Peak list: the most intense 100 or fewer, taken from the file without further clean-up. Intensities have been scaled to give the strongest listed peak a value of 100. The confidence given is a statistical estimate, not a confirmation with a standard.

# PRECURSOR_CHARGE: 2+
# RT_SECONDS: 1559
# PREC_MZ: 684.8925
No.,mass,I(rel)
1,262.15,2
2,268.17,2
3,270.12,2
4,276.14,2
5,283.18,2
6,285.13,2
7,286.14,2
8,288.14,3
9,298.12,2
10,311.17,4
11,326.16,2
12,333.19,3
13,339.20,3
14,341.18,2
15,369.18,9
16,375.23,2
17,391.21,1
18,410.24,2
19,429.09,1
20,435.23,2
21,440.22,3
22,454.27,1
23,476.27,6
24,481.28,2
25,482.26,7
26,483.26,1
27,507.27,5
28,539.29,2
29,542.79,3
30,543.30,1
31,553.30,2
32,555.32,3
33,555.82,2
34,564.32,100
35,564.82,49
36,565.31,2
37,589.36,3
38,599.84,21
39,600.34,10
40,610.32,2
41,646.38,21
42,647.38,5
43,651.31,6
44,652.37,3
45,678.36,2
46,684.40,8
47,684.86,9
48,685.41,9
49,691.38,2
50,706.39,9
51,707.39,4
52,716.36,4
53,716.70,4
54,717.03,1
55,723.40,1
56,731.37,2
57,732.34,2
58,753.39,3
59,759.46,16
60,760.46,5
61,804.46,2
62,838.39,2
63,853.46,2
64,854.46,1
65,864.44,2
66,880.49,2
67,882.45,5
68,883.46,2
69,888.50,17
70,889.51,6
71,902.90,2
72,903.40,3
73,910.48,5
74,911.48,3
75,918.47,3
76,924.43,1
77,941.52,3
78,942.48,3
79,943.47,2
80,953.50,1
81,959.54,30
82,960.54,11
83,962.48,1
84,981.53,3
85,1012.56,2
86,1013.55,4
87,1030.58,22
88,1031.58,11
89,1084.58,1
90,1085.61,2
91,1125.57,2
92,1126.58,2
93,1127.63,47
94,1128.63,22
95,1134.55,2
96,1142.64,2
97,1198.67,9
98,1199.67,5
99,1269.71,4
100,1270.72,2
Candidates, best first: {"VAAPAAELGLTEVK": "99%"}
Modified residues: none; Matched intensity: 73%; Bond coverage: 11 of 13; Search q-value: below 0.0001; Protein match: Enoyl-CoA hydratase (HNV28_13080, A0A7Y4HFJ1); Location: 121-134; Protein's organism: Myxococcus xanthus; Measured neutral mass: 1367.770 Da
Annotation: y3 = 375.23, y4 = 476.27, y5 = 589.36, y6 = 646.38, y7 = 759.46, y8 = 888.50, y9 = 959.54, y10 = 1030.58, y11 = 1127.63, y11++ = 564.32, y12 = 1198.67, y12++ = 599.84, y13 = 1269.71, b4 = 339.20, b5 = 410.24, b6 = 481.28, b7 = 610.32, b8 = 723.40, y10-NH3 = 1013.55, y11-H2O++ = 555.32, int AAPA = 311.17, int PAAE = 369.18, int PAAEL = 482.26, int PAAELG = 539.29, int PAAEL isotope = 483.26, y11-H2O++ isotope = 555.82, y11++ isotope = 564.82, y12++ isotope = 600.34, y6 isotope = 647.38, y7 isotope = 760.46, y8 isotope = 889.51, y9 isotope = 960.54, y10 isotope = 1031.58, y11 isotope = 1128.63, y12 isotope = 1199.67, y13 isotope = 1270.72

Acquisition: organism=Myxococcus xanthus DK 1622. Sample details: strain: DK1622 background; material: cells. Cleavage enzyme: trypsin. Instrument = Orbitrap Exploris 480; fragmentation = HCD.